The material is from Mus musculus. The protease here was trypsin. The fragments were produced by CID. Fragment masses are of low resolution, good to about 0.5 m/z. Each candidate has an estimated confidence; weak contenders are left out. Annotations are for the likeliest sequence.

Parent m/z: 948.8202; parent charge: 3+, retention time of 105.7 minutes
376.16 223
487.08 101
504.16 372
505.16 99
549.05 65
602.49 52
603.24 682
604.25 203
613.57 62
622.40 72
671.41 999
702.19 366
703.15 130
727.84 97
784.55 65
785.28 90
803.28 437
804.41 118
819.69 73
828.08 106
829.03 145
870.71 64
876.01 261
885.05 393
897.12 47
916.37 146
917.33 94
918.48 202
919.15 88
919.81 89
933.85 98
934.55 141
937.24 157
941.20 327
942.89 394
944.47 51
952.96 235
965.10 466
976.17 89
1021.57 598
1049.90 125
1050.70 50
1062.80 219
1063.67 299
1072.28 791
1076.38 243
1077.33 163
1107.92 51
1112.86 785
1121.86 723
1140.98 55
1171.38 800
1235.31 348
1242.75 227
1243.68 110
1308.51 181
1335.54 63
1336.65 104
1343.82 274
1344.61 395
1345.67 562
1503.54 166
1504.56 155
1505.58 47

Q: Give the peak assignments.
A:
- y1 +K[TMT6plex], 376.16
- y2 +Q, 504.16
- y3 +V, 603.24
- y4 +V, 702.19
- y5 +T, 803.28
- y6 +L, 916.37
- y7 +C[Carbamidomethyl], 1076.38
- y11, 1503.54
- y14²⁺ +RED, 952.96
- y17²⁺ +C[Carbamidomethyl]TD, 1140.98
- y19²⁺ +GF, 1242.75
- b6, 941.20
- b7²⁺ +R, 549.05
- b8²⁺ +E, 613.57
- b9²⁺ +D, 671.41
- b10²⁺ +I, 727.84
- b11²⁺ +N, 784.55
- b12²⁺ +S, 828.08
- b13²⁺ +L, 885.05
- b14²⁺ +C[Carbamidomethyl], 965.10
- b15²⁺ +L, 1021.57
- b16²⁺ +T, 1072.28
- b17²⁺ +V, 1121.86
- b18²⁺ +V, 1171.38
- b19²⁺ +Q, 1235.31
- y2-NH3, 487.08
- b13-H2O²⁺, 876.01
- b16-H2O²⁺, 1062.80
- precursor-H2O³⁺, 942.89
- y2+i, 505.16
- y3+i, 604.25
- y4+i, 703.15
- y5+i, 804.41
- y6+i, 917.33
- y7+i, 1077.33
- y11+i, 1504.56

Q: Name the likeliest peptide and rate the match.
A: [TMT6plex]-MGFC[Carbamidomethyl]TDREDINSLC[Carbamidomethyl]LTVVQK[TMT6plex]
Assignment confidence: 99%

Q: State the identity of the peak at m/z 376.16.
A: The peak at m/z 376.16 is y1: the last residue (K), charge 1+.

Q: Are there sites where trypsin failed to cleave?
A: 1 (after R7).

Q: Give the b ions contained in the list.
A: b6, b7, b8, b9, b10, b11, b12, b13, b14, b15, b16, b17, b18 and b19.